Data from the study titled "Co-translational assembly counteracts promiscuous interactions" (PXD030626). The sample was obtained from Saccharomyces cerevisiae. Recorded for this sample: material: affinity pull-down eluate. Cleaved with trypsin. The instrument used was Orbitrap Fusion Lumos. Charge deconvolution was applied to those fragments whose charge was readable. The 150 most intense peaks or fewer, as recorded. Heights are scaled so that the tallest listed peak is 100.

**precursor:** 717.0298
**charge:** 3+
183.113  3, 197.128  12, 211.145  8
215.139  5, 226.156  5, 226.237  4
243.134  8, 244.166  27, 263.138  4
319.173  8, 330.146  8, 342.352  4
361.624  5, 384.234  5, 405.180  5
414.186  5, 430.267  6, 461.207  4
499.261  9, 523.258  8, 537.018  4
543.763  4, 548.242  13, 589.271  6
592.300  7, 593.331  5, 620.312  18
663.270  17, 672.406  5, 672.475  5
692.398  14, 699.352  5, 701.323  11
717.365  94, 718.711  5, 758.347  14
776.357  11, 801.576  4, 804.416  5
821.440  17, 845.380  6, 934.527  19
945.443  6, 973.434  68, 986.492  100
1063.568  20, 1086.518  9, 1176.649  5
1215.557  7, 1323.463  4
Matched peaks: 973.434 [b9], 244.166 [y2], 1063.568 [y9], 934.527 [y8], 821.440 [y7], 758.347 [b7], 692.398 [y6], 197.128 [internal VP], 701.323 [b6], 1086.518 [b10], 499.261 [b4], 243.134 [internal IE], 1215.557 [b11], 845.380 [b8], 945.443 [a9], 430.267 [y4], 804.416 [y7-NH3], 593.331 [y5], 414.186 [b8-H2O++], 215.139 [internal IE-CO], 1176.649 [y10], 384.234 [b3], 226.156 [y2-H2O], 263.138 [internal VY], 543.763 [b10++]
Peptide call: RVQDSN[+0.9840]GSQIELEVYSVPK (confidence 98%)
Chemical formula: C92H149N25O34; Calculated monoisotopic mass: 2148.0699 Da; Precursor mass error: -1.1 ppm; Cleavages seen: 13 of 18; Source protein: Urea amidolyase (DUR1,2, P32528); Order taken from the database: R1-Q3, S5-N6, S16-V17, P18-K19